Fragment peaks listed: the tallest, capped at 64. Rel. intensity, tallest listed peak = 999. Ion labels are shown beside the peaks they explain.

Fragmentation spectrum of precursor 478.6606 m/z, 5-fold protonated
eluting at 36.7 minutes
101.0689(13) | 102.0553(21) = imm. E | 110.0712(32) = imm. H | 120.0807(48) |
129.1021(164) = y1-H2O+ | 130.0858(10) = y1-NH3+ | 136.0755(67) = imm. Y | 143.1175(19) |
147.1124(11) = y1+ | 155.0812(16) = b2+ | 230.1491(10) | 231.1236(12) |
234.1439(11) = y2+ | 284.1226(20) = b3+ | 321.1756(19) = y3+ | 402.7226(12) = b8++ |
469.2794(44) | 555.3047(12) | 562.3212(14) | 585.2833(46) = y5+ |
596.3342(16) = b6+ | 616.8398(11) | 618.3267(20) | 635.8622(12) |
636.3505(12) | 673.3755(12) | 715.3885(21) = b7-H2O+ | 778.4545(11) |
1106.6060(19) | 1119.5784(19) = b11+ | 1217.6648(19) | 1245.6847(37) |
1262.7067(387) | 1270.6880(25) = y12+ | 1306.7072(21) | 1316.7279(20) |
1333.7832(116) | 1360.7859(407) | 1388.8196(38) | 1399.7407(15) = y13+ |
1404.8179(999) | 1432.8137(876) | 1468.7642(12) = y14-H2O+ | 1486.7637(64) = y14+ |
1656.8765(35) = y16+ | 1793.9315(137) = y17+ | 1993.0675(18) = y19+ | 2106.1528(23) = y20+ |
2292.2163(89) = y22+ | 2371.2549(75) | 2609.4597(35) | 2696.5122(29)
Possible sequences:
1. PGELAKHAVSEGTKAVTKYTSSK (prob. 0.99)
Modifications: none | Formula: C104H173N29O35 | Calculated monoisotopic mass: 2388.2649 Da | Error: +0.7 ppm | Cleavages seen: 14 of 22 | Neutral mass: 2388.267 Da | Order not shown by the fragments: A5-K6, G12-K18, Y19-T20

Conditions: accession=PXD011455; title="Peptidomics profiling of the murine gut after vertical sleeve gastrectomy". Organism(s): Mus musculus. Sample details: extract: 80% acetonitrile supernatant, HLB solid phase extraction, reduced and alkylated peptides. There was no protease digestion in this experiment. Run on Q Exactive.